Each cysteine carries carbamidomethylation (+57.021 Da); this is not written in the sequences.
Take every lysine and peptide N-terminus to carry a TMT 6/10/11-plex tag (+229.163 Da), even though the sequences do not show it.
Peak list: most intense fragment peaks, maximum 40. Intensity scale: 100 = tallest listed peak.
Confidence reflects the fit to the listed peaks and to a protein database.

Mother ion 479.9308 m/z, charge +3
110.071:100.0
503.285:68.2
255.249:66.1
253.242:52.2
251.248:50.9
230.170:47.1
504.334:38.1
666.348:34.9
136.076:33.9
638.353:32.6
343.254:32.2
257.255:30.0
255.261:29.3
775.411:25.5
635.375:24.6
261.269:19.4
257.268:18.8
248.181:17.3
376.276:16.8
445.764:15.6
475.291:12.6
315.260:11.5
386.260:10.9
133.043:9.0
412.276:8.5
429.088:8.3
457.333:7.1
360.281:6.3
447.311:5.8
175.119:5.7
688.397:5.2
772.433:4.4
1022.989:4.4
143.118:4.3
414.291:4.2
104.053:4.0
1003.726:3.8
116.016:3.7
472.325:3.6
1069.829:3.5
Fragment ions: 376.276 y1, 447.311 y2, 504.334 y3, 635.375 y4, 772.433 y5, 343.254 b1, 503.285 b2, 666.348 b3, 315.260 a1, 475.291 a2, 638.353 a3, 104.053 M immonium, 110.071 H immonium, 133.043 C(cam) immonium, 136.076 Y immonium, 230.170 tag ion
Top candidate: ICYHMGAK [very strong]
Mods: only the fixed ones; Elemental formula: C58[13C]8H106N14[15N]2O15S2; Error: +2.2 ppm; Backbone bonds with an ion: 7 of 7; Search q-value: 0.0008; Protein: Peroxisomal sarcosine oxidase (A0A3Q2CPC8); Protein's organism: Cyprinodon variegatus; Precursor neutral mass: 1436.771 Da

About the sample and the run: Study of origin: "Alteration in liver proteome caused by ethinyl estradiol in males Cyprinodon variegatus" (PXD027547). Sample species: Cyprinodon variegatus. The proteins underwent trypsin digestion. The spectra were recorded on LTQ Orbitrap Elite.